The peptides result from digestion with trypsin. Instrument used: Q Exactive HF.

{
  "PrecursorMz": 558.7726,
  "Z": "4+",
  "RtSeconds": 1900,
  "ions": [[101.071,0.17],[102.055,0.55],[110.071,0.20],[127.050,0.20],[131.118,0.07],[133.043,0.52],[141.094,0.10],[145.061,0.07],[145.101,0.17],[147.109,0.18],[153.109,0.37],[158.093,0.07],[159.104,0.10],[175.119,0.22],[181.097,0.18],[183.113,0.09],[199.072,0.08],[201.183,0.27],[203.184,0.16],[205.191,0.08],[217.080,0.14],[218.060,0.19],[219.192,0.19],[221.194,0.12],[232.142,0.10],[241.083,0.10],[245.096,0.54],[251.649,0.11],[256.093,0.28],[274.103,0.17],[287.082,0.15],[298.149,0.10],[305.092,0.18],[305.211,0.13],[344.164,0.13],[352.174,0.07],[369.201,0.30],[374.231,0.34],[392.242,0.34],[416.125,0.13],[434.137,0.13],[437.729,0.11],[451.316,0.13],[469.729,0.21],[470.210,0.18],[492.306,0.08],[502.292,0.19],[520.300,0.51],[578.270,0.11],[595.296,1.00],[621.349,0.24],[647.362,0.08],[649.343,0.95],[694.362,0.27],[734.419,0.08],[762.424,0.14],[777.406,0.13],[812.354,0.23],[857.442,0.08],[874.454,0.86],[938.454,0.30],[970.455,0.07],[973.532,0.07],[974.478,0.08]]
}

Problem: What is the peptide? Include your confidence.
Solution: [iTRAQ8plex]-SQELC[Carbamidomethyl]GSEVPM[Oxidation]VPEHGR
Probability correct: 99%
Other possibilities: none found

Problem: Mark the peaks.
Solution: y1 at 175.119; y2 at 232.142; y3 at 369.201; y5 at 595.296; y5^2 at 298.149; y6 at 694.362; y8 at 938.454; y8^2 at 469.729; b1 at 392.242; b2 at 520.300; b3 at 649.343; b4 at 762.424; y1-17 at 158.093; y3-17 at 352.174; y5-17 at 578.270; y8-64 at 874.454; y8-64^2 at 437.729; b2-18 at 502.292; a2 at 492.306; a3 at 621.349; internal GSE-18 at 256.093; internal GSE at 274.103; internal C[Carbamidomethyl]GS-18 at 287.082; internal C[Carbamidomethyl]GS at 305.092; internal VPM[Oxidation] at 344.164; internal C[Carbamidomethyl]GSE at 434.137; Imm-Q at 101.071; Imm-E at 102.055; Imm-H at 110.071; Imm-C(cam) at 133.043; whole tag at 305.211

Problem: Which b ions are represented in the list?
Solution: b1, b2, b3 and b4.

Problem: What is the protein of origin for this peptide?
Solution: Alpha-2-macroglobulin (LOC102175560, A0A452EU19), residues 883 to 899.